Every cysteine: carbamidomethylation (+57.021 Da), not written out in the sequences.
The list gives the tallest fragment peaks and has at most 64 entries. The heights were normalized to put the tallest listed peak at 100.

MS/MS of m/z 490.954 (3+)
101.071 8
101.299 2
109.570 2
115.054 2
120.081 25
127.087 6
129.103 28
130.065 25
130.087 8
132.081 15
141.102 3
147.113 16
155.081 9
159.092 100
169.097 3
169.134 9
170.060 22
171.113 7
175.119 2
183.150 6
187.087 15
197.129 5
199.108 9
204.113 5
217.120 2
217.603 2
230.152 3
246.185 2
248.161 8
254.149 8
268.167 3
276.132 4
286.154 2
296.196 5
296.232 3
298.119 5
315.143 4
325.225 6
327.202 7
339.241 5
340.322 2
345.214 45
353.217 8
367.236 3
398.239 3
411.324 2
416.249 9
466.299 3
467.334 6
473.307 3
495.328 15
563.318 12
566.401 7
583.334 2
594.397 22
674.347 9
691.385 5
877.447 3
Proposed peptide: KLGPVVWQFAPTK
Confidence: almost certain
Could also be: nothing close
Chemical formula: C72H111N17O16
Calculated mass: 1469.8395 Da
Share of listed intensity explained: 76%
Backbone bonds with an ion: 8 of 12
From protein: DUF72 domain-containing protein (H16_A0058, Q0KFL1)
Location: 135-147
Precursor neutral mass: 1469.840 Da
Order taken from the database: K1-V5
Ions assigned:
101.071	Imm-Q
120.081	Imm-F
127.087	int GP-CO
129.103	y1-H2O
130.087	y1-NH3
141.102	b3-H2O++
147.113	y1
155.081	int GP
159.092	Imm-W
169.097	int AP
169.134	int PV-CO
171.113	int LG
197.129	int PV
199.108	int PT
230.152	y2-H2O
248.161	y2
254.149	int GPV
268.167	int LGP
276.132	int QF
286.154	int VW
296.196	int PVV
315.143	int WQ
327.202	y3-H2O
345.214	y3
353.217	int GPVV
367.236	int LGPV
398.239	y4-H2O
416.249	y4
467.334	a5
495.328	b5
563.318	y5
566.401	a6
594.397	b6
674.347	y6-NH3
691.385	y6
877.447	y7

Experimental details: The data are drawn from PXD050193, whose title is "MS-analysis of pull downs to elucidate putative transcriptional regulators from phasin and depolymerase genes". Species: Cupriavidus necator H16. Experimental condition: strain: Re2058/pCB113 (derived from H16); material: promoter pull-down eluate from crude protein extract; medium: mineral salts medium with canola oil and urea; treatment: promoter DNA pull-down. Proteolysis: trypsin. These spectra were measured on Q Exactive HF. Multiply charged fragments may be listed at their singly charged m/z, since the data were charge-deconvoluted.